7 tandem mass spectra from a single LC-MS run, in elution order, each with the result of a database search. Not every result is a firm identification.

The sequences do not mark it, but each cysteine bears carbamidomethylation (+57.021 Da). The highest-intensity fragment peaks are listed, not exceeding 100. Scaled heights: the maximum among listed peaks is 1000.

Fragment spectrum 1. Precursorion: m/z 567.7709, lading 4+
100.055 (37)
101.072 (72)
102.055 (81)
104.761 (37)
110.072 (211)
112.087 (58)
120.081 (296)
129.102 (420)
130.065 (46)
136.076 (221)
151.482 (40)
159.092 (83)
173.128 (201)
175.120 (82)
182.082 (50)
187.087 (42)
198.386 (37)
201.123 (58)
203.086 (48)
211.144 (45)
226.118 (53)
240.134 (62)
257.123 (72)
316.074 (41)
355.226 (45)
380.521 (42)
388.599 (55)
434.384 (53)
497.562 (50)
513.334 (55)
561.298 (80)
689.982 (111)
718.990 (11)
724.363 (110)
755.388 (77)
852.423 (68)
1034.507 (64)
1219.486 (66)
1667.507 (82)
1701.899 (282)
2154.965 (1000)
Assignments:
175.120 → y1 +R
561.298 → y4 +EKE
724.363 → y5 +Y
852.423 → y6 +Q
689.982 → y16 3+
2154.965 → y17 +S
718.990 → y17 3+
201.123 → b2 +LS
173.128 → a2
257.123 → internal QQ
101.072 → immonium Q
102.055 → immonium E
112.087 → immonium R-NH3
136.076 → immonium Y
159.092 → immonium W
Call: LSDDDRVTWAEQQYEKER
Certainty: 0.90
Mods: none
Elemental formula: C96H146N28O36
Theoretical neutral mass: 2267.0455 Da
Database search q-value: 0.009

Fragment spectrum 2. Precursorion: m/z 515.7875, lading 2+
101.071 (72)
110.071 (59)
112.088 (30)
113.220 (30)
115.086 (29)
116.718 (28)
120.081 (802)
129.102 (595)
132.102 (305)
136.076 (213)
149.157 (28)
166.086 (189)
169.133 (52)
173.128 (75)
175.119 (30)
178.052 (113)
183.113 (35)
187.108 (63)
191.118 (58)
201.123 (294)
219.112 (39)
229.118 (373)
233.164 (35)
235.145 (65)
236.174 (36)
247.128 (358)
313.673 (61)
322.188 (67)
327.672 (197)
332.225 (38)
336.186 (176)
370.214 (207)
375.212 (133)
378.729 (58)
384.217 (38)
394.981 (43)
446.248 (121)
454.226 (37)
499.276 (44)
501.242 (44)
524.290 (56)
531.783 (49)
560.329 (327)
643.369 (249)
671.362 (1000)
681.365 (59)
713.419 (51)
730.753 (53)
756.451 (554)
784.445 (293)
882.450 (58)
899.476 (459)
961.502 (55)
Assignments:
132.102 → y1 +L
247.128 → y2 +D
219.112 → b2 +FA
375.212 → b3 +R
446.248 → b4 +A
671.362 → b6 +PQ
336.186 → b6 2+
784.445 → b7 +L
899.476 → b8 +D
229.118 → y2-H2O
327.672 → b6-NH3 2+
384.217 → b7-NH3 2+
882.450 → b8-NH3
191.118 → a2
643.369 → a6
756.451 → a7
454.226 → internal PQLD
101.071 → immonium Q
112.088 → immonium R-NH3
120.081 → immonium F
Call: FARAPQLDL
Certainty: 0.95
Mods: none
Elemental formula: C47H75N13O13
Theoretical neutral mass: 1029.5607 Da
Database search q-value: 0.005

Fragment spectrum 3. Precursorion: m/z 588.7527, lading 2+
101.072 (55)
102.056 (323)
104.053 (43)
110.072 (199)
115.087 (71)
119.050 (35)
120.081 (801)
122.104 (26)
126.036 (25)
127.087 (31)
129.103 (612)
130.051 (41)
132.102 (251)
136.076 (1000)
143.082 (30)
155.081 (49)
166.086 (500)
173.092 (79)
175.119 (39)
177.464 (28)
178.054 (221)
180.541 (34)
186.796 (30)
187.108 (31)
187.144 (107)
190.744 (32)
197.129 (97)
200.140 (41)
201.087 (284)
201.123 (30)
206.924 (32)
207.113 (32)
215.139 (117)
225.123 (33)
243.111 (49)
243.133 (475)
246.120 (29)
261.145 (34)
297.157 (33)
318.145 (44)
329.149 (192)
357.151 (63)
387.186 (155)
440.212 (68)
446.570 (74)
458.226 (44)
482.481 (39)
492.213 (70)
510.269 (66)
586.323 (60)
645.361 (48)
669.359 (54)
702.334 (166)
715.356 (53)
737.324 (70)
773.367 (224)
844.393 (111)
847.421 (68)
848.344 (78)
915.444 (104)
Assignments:
166.086 → y1 +F
329.149 → b4
492.213 → b5 +Y
848.344 → b10
243.111 → internal GGQ
318.145 → internal GPY
101.072 → immonium Q
120.081 → immonium F
136.076 → immonium Y
Call: SSGPYGGGGQYF
Certainty: 0.45
Competing matches: something else - 0.55

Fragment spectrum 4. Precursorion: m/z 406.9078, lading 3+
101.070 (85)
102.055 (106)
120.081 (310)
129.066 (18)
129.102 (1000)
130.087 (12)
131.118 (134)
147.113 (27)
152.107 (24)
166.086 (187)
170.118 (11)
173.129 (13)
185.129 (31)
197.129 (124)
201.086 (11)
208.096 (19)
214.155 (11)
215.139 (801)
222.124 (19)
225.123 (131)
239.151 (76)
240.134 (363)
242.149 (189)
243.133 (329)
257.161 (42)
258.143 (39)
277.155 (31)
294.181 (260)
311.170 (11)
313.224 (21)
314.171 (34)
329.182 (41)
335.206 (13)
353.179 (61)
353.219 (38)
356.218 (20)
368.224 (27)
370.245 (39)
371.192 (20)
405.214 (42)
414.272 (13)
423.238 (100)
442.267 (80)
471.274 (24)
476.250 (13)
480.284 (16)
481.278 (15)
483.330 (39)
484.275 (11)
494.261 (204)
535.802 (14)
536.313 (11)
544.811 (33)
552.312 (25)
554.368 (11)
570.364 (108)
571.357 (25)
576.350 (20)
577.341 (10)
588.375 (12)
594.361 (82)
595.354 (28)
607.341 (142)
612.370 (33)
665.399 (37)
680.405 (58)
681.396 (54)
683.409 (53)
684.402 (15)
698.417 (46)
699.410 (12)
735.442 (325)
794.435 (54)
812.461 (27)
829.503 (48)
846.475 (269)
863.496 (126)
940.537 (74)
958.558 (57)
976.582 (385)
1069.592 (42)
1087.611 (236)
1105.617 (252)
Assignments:
166.086 → y1 +F
294.181 → y2 +K
494.261 → y4 +AE
607.341 → y5 +I
735.442 → y6 +K
368.224 → y6 2+
863.496 → y7 +Q
976.582 → y8 +L
1105.617 → y9 +E
243.133 → b2 +LE
356.218 → b3 +L
484.275 → b4 +Q
612.370 → b5 +K
277.155 → y2-NH3
405.214 → y3-H2O
476.250 → y4-H2O
846.475 → y7-NH3
480.284 → y8-NH3 2+
1087.611 → y9-H2O
225.123 → b2-H2O
594.361 → b5-H2O
215.139 → a2
185.129 → internal IA
201.086 → internal AE
214.155 → internal LQ-CO
240.134 → internal EK-H2O
242.149 → internal LQ
257.161 → internal QK
258.143 → internal EK
311.170 → internal AEK-H2O
313.224 → internal KIA
314.171 → internal IAE
329.182 → internal AEK
353.179 → internal ELQ-H2O
370.245 → internal LQK
371.192 → internal ELQ
442.267 → internal KIAE
483.330 → internal LQKI
101.070 → immonium Q
102.055 → immonium E
120.081 → immonium F
Call: LELQKIAEKF
Certainty: 0.99
Mods: none
Elemental formula: C57H95N13O16
Theoretical neutral mass: 1217.7020 Da
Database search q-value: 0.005

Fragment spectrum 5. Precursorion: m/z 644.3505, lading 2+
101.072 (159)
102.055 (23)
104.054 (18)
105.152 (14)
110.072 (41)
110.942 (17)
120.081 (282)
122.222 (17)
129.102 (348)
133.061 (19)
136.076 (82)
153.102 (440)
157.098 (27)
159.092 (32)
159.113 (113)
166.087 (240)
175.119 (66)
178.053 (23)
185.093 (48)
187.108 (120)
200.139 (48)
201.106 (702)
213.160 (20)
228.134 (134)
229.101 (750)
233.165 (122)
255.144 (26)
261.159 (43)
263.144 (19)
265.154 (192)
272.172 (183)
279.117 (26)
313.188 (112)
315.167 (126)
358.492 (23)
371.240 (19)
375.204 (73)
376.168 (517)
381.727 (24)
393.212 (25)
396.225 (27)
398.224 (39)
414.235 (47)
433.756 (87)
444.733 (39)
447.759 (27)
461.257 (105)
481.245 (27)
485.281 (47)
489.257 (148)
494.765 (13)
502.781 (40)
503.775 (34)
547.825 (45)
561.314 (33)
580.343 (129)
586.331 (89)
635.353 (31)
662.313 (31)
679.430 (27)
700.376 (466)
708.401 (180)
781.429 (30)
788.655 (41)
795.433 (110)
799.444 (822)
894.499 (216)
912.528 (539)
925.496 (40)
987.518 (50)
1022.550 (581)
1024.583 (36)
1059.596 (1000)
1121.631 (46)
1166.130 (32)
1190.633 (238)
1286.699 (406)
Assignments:
175.119 → y1 +R
272.172 → y2 +P
371.240 → y3 +V
485.281 → y4 +N
586.331 → y5 +T
700.376 → y6 +N
799.444 → y7 +V
912.528 → y8 +I
1059.596 → y9 +F
1190.633 → y10 +M
229.101 → b2 +PM
376.168 → b3 +F
489.257 → b4 +I
255.144 → y2-NH3
781.429 → y7-H2O
447.759 → y8-H2O 2+
201.106 → a2
461.257 → a4
213.160 → internal IV
233.165 → internal FI-CO
261.159 → internal FI
279.117 → internal MF
315.167 → internal VNT
104.054 → immonium M
120.081 → immonium F
Call: PMFIVNTNVPR
Certainty: 0.99
Mods: none
Elemental formula: C58H94N16O15S
Theoretical neutral mass: 1286.6805 Da
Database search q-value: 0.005
Probable co-eluting peptide: PSKGPLQSVQVF, 2+, precursor 643.86. Ions: y1 166.087, b2 185.093, y2 265.154, b3 313.188, y3 393.212, b6 580.343, b7 708.401, b8 795.433, b9 894.499, b11 1121.631

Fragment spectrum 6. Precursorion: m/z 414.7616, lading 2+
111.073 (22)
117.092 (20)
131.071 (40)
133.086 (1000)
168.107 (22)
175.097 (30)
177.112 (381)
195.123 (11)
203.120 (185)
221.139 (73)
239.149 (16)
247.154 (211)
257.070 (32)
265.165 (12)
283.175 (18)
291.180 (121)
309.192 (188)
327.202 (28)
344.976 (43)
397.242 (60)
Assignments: -
Call: unassigned

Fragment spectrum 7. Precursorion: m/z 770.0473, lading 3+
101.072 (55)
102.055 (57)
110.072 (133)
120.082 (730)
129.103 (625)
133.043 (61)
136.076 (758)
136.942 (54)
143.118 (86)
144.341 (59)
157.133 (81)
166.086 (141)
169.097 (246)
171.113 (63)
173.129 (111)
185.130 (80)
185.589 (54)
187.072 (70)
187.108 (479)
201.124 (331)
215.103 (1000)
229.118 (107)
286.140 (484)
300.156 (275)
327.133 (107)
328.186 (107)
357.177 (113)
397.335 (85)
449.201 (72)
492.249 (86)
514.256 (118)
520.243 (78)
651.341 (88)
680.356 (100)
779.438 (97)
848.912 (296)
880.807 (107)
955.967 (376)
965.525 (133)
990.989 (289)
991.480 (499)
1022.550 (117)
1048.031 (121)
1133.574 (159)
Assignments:
166.086 → y1 +F
680.356 → y6
779.438 → y7 +V
1022.550 → y9 +KD
990.989 → y17 2+
215.103 → b2 +VD
328.186 → b3 +I
514.256 → b5 +AD
1133.574 → y10-H2O
187.108 → a2
143.118 → internal VA-CO
157.133 → internal IA-CO
171.113 → internal VA
173.129 → internal SL-CO
185.130 → internal IA
187.072 → internal AD
201.124 → internal SL
229.118 → internal DI
286.140 → internal ADV
300.156 → internal DIA
327.133 → internal YY
357.177 → internal ADVA
449.201 → internal DVAY
520.243 → internal FEKD
102.055 → immonium E
120.082 → immonium F
136.076 → immonium Y
Call: VDIADVAYYFEKDVKGESLF
Certainty: 0.90
Mods: none
Elemental formula: C108H158N22O34
Theoretical neutral mass: 2307.1311 Da
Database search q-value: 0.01

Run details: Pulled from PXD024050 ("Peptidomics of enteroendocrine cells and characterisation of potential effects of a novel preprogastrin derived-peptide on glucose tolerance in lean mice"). The sample derives from Mus musculus. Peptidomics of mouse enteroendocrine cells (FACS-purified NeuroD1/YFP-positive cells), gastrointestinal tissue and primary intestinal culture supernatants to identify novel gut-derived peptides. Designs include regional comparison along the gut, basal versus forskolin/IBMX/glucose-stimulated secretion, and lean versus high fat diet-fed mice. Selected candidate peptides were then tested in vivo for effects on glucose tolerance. A protease was not used on the sample before the peptides were measured. What were the spectra measured on? Q Exactive.